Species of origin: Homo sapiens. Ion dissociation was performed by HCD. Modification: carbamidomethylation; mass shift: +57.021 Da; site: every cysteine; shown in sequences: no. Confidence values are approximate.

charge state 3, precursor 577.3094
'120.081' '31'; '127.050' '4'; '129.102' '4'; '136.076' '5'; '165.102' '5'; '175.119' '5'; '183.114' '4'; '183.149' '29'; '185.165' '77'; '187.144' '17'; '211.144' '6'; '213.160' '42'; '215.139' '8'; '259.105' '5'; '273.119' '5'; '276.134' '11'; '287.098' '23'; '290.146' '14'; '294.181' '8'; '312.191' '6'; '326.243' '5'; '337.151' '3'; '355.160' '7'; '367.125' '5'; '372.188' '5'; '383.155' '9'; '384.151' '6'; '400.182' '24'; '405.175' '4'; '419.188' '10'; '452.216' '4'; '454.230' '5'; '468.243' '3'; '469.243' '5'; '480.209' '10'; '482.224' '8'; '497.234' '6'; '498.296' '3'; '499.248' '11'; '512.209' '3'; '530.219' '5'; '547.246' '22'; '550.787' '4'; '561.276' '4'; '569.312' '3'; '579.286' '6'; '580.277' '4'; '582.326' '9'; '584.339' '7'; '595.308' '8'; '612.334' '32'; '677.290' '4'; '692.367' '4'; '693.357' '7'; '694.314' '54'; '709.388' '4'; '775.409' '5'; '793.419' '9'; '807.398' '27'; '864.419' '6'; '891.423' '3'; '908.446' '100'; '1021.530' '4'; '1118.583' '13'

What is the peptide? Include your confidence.
LVIN[Deamidated]GNPITIFQERD
P(correct): 98%

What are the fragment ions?
y2 (290.15), y3 (419.19), y4 (547.25), y5 (694.31), y6 (807.40), y7 (908.45), y8 (1021.53), y9 (1118.58), b2 (213.16), b3 (326.24), b5 (498.30), b6 (612.33), b7 (709.39), y2-NH3 (273.12), y4-NH3 (530.22), y5-NH3 (677.29), y7-NH3 (891.42), y9-H2O++ (550.79), b6-NH3 (595.31), b7-NH3 (692.37), a2 (185.17), a6 (584.34), int PI-CO (183.15), int IT-CO (187.14), int PI (211.14), int IT (215.14), int FQ (276.13), int N[Deamidated]GN (287.10), int PIT-H2O (294.18), int PIT (312.19), int N[Deamidated]GNP (384.15), int IN[Deamidated]GN (400.18), int FQE (405.18), int FQER (561.28), imm F (120.08)

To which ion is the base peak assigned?
The peak at m/z 908.446 comes from y7, that is, the last 7 residues (TIFQERD), charge 1+.

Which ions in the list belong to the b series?
b2, b3, b5, b6 and b7.

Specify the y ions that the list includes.
y2, y3, y4, y5, y6, y7, y8 and y9.

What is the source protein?
Glyceraldehyde-3-phosphate dehydrogenase (GAPDH, P04406), residues 67 to 81.